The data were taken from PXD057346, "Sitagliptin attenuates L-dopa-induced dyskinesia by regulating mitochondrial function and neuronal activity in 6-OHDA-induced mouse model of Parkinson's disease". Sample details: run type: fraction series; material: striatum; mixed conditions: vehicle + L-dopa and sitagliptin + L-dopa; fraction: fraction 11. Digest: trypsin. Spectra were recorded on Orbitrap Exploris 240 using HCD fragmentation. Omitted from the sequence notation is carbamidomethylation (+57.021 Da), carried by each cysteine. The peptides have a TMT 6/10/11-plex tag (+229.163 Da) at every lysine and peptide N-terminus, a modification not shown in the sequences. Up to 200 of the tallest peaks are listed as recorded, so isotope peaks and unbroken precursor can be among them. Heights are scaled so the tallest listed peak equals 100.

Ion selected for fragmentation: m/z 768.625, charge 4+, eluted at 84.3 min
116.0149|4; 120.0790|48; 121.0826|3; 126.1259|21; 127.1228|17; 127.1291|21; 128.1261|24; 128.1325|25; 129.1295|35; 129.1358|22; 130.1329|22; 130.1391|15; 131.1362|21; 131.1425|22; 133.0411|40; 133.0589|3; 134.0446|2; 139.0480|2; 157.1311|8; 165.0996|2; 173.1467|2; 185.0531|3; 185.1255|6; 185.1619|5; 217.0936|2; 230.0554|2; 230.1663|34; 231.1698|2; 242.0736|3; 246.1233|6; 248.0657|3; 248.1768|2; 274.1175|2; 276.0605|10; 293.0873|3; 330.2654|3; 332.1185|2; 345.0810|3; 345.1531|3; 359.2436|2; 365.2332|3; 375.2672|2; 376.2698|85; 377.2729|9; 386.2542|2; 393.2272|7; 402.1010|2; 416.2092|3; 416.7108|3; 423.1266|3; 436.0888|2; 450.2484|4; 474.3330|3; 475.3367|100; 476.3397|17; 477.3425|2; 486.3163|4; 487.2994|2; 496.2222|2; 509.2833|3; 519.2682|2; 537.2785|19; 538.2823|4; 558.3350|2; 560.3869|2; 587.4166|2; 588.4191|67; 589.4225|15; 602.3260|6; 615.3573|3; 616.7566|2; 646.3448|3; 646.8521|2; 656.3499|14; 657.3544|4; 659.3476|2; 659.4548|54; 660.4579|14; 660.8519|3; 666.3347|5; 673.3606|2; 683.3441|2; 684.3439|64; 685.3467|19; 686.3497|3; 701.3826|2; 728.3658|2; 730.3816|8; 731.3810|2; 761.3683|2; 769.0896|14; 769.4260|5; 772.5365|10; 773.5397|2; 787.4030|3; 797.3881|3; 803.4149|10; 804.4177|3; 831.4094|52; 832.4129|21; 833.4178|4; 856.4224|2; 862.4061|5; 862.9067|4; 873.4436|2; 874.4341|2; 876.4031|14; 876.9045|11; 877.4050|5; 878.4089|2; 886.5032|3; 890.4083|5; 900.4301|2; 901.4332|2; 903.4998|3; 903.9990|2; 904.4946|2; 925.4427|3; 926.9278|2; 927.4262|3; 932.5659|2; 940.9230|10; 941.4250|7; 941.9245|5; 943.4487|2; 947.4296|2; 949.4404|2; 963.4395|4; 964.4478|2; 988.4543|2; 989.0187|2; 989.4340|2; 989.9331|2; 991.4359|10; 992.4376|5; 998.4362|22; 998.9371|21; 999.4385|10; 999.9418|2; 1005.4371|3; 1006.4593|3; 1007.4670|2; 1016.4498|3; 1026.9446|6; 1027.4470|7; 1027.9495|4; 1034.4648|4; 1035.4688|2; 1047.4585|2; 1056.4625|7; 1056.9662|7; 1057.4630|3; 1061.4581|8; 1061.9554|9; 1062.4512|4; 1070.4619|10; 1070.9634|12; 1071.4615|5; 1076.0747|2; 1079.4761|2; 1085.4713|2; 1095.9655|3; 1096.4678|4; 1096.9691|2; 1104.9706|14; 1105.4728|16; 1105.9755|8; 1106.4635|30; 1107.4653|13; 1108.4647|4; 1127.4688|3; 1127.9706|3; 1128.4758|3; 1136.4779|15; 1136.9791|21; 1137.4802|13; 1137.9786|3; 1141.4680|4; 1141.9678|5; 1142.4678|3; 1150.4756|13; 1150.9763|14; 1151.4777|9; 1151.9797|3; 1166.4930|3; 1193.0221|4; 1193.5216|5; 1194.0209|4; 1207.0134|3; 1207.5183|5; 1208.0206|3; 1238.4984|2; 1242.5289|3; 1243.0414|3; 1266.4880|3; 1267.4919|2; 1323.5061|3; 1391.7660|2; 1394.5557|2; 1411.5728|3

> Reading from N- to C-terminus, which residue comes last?
Lysine (K)

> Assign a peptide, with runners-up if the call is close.
YGSFFCDCGAKEDGSCLALVK - 0.99

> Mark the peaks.
376.2698	y1 +K
475.3367	y2 +V
588.4191	y3 +L
659.4548	y4 +A
772.5365	y5 +L
932.5659	y6 +C
903.4998	y13^2+
393.2272	b1 +Y
450.2484	b2 +G
537.2785	b3 +S
684.3439	b4 +F
831.4094	b5 +F
991.4359	b6 +C
1106.4635	b7 +D
1266.4880	b8 +C
1323.5061	b9 +G
1394.5557	b10 +A
876.4031	b11^2+ +K
940.9230	b12^2+ +E
998.4362	b13^2+ +D
1026.9446	b14^2+ +G
1070.4619	b15^2+ +S
1150.4756	b16^2+ +C
1207.0134	b17^2+ +L
1242.5289	b18^2+ +A
359.2436	y1-NH3
519.2682	b3-H2O
666.3347	b4-H2O
989.4340	b13-H2O^2+
1061.4581	b15-H2O^2+
1141.4680	b16-H2O^2+
365.2332	a1
509.2833	a3
656.3499	a4
803.4149	a5
963.4395	a6
1238.4984	a8
157.1311	int LA-CO
185.1255	int LA
230.0554	int SC-H2O
246.1233	int CL-CO
248.0657	int SC
274.1175	int CL
276.0605	int CD
345.1531	int CLA
423.1266	int FCD
436.0888	int CDC
486.3163	int GAK
487.2994	int KE
558.3350	int AKE
602.3260	int KED
615.3573	int GAKE
646.3448	int CGAK
659.3476	int KEDG
673.3606	int AKED
120.0790	Imm-F
133.0411	Imm-C(cam)
230.1663	whole tag
126.1259	reporter
127.1228	reporter
127.1291	reporter
128.1261	reporter
128.1325	reporter
129.1295	reporter
129.1358	reporter
130.1329	reporter
130.1391	reporter
131.1362	reporter
131.1425	reporter
121.0826	Imm-F iso1
134.0446	Imm-C(cam) iso1
231.1698	whole tag iso1
377.2729	y1 iso1
476.3397	y2 iso1
477.3425	y2 iso2
538.2823	b3 iso1
589.4225	y3 iso1
657.3544	a4 iso1
660.4579	y4 iso1
685.3467	b4 iso1
686.3497	b4 iso2
773.5397	y5 iso1
804.4177	a5 iso1
832.4129	b5 iso1
833.4178	b5 iso2
876.9045	b11^2+ iso1
877.4050	b11^2+ iso2
903.9990	y13^2+ iso1
904.4946	y13^2+ iso2
941.4250	b12^2+ iso1
941.9245	b12^2+ iso2
964.4478	a6 iso1
989.9331	b13-H2O^2+ iso1
992.4376	b6 iso1
998.9371	b13^2+ iso1
999.4385	b13^2+ iso2
999.9418	b13^2+ iso3
1027.4470	b14^2+ iso1
1027.9495	b14^2+ iso2
1061.9554	b15-H2O^2+ iso1
1062.4512	b15-H2O^2+ iso2
1070.9634	b15^2+ iso1
1071.4615	b15^2+ iso2
1107.4653	b7 iso1
1108.4647	b7 iso2
1141.9678	b16-H2O^2+ iso1
1142.4678	b16-H2O^2+ iso2
1150.9763	b16^2+ iso1
1151.4777	b16^2+ iso2
1151.9797	b16^2+ iso3
1207.5183	b17^2+ iso1
1208.0206	b17^2+ iso2
1243.0414	b18^2+ iso1
1267.4919	b8 iso1

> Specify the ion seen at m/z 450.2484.
m/z 450.2484 is labelled b2, which refers to the first 2 residues (YG), charge 1+.

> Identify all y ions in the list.
y1, y2, y3, y4, y5, y6 and y13.

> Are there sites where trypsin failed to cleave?
missed=1; after K11.